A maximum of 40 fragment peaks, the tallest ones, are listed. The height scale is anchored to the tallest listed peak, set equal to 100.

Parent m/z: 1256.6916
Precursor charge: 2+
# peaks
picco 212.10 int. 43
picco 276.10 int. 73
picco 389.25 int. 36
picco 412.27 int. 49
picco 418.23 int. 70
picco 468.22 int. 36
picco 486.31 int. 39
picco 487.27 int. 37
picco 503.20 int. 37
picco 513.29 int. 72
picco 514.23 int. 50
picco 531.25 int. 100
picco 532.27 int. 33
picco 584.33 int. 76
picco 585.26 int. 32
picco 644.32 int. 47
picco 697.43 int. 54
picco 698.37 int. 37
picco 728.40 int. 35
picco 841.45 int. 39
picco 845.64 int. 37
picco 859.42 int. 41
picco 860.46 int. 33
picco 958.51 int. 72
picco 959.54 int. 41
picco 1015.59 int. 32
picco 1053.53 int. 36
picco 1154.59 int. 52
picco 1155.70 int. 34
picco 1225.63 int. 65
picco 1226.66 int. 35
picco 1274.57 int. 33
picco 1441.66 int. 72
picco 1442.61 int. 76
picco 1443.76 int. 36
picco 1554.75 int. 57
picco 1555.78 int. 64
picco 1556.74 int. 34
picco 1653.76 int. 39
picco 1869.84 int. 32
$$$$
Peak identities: 212.10 [y2] | 412.27 [y4] | 418.23 [b4] | 513.29 [y5] | 531.25 [b5] | 532.27 [b5 iso1] | 584.33 [y6] | 585.26 [y6 iso1] | 644.32 [b6] | 697.43 [y7] | 841.45 [b8-H2O] | 859.42 [b8] | 958.51 [b9] | 959.54 [b9 iso1] | 1053.53 [y10] | 1154.59 [y11] | 1155.70 [y11 iso1] | 1225.63 [y12] | 1226.66 [y12 iso1] | 1441.66 [y14] | 1442.61 [y14 iso1] | 1554.75 [y15] | 1555.78 [y15 iso1] | 1653.76 [y16]
Candidate: AAFQIISQVISEATEQVLATTVGK[+8.0142]
ID confidence: 0.99
Also possible: none
Monoisotopic mass: 2511.3676 Da
Mass error: +0.4 ppm
Protein match: A-kinase anchor protein 1, mitochondrial (AKAP1, Q92667)
Protein positions: 347-370

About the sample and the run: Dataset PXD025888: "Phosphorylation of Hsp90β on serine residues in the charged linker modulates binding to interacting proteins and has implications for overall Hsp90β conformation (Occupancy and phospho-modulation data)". The sample was taken from Homo sapiens. The instrument in this experiment was Orbitrap Fusion. Fragment m/z values are accurate only to about 0.5.